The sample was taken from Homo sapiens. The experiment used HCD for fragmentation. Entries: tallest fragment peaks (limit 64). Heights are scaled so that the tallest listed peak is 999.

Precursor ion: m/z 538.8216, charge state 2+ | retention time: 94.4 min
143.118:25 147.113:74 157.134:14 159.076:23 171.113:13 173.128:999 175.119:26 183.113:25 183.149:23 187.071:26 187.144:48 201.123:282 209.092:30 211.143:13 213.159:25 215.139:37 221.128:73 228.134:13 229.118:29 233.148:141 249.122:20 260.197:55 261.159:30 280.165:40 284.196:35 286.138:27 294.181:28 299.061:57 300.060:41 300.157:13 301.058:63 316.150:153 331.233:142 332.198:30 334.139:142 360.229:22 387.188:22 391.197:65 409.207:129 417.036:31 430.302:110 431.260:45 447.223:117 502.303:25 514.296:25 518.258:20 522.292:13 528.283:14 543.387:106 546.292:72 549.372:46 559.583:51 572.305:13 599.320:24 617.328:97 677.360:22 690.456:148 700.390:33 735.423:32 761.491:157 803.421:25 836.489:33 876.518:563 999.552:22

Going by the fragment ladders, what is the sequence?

A neutral mass of 1075.629 Da follows from the precursor at m/z 538.8216 with charge 2+.

y ions read from the C-terminal end; the starting point is water plus a proton (19.018):
y1 147.113: +128.095 = K
y2 260.197: +113.084 = L/I
y3 331.233: +71.036 = A
y4 430.302: +99.069 = V
y5 543.387: +113.085 = L/I
y6 690.456: +147.069 = F
y7 761.491: +71.035 = A
y8 876.518: +115.027 = D
What is left from the last y ion to MH+: 200.12 = a gap that could be L/I + S, or T + V

In the b series, reading runs from the N-terminus and begins at a proton (1.007):
b2 201.123: +200.116 = a gap that could be L/I + S, or T + V
b3 316.150: +115.027 = D
b4 387.188: +71.038 = A

So far the sequence reads [200.116]DAFLVALK, with masses in place of the unread parts. Any L could be I.

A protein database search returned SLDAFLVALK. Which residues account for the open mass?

200.116: SL, 200.116 by calculation
Peptide mass: 1075.628 Da (calculated).

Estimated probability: 99%
Matched peaks:
- int. VA-CO, 143.118
- y1, 147.113
- int. DA-CO, 159.076
- int. VA, 171.113
- a2, 173.128
- b2-H2O, 183.113
- int. DA, 187.071
- b2, 201.123
- int. LV, 213.159
- int. LD, 229.118
- y2, 260.197
- int. FL, 261.159
- int. LVA, 284.196
- int. LDA, 300.157
- b3, 316.150
- y3, 331.233
- int. AFL, 332.198
- int. DAF, 334.139
- int. FLV, 360.229
- b4, 387.188
- y4, 430.302
- int. LDAF, 447.223
- y5, 543.387
- y6, 690.456
- y7, 761.491
- y8, 876.518